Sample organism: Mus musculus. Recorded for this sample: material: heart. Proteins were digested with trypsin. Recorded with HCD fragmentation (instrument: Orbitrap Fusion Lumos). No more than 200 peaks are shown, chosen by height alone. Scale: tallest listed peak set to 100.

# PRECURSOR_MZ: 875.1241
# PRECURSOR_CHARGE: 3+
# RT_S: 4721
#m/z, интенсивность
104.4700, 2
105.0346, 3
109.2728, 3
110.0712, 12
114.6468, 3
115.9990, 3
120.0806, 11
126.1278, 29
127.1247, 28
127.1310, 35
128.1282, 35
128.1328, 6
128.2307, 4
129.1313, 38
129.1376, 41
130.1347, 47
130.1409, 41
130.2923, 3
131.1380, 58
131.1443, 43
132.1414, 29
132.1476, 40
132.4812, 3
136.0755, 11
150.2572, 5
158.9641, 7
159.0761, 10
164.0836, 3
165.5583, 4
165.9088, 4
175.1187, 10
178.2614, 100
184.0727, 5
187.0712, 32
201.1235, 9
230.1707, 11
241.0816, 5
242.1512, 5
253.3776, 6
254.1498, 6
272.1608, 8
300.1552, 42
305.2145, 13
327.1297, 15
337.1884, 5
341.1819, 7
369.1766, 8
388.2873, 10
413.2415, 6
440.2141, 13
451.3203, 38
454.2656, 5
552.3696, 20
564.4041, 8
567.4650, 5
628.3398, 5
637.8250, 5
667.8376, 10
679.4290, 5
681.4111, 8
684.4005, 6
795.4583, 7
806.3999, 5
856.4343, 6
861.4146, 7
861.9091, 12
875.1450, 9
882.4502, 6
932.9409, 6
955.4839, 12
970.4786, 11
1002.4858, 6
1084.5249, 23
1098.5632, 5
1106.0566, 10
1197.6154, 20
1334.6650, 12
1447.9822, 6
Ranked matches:
#1 DALLSALSIQNYHLEC(cam)NETK(tmtpro), probability 90%
Modified residues: carbamidomethylation on C16 and a TMTpro tag on K20; Monoisotopic mass: 2622.3284 Da; Mass error: +8.4 ppm; Cleavages seen: 13 of 19; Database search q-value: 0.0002; Source protein: Spectrin beta chain, non-erythrocytic 1 (Sptbn1, Q62261); Position in protein: 949-968; Taxon: Mus musculus; Precursor neutral mass: 2622.350 Da; Order not shown by the fragments: D1-A2, S5-L7, S8-Q10, N11-Y12
Marked peaks: 451.32 [y(1)] | 552.37 [y(2)] | 681.41 [y(3)] | 795.46 [y(4)] | 955.48 [y(5)] | 1084.52 [y(6)] | 1197.62 [y(7)] | 1334.67 [y(8)] | 667.84 [y(8) 2+] | 806.40 [y(10) 2+] | 970.48 [y(13) 2+] | 1106.06 [y(16) 2+] | 187.07 [b(2)] | 300.16 [b(3)] | 413.24 [b(4)] | 684.40 [b(7)] | 861.41 [y(11)-H2O 2+] | 861.91 [y(11)-NH3 2+] | 159.08 [a(2)] | 272.16 [a(3)] | 201.12 [LS internal] | 242.15 [IQ internal] | 110.07 [Imm-H] | 136.08 [Imm-Y] | 305.21 [cleaved tag] | 126.13 [reporter ion] | 127.12 [reporter ion] | 127.13 [reporter ion] | 128.13 [reporter ion] | 128.13 [reporter ion] | 129.13 [reporter ion] | 129.14 [reporter ion] | 130.13 [reporter ion] | 130.14 [reporter ion] | 131.14 [reporter ion] | 131.14 [reporter ion] | 132.14 [reporter ion] | 132.15 [reporter ion]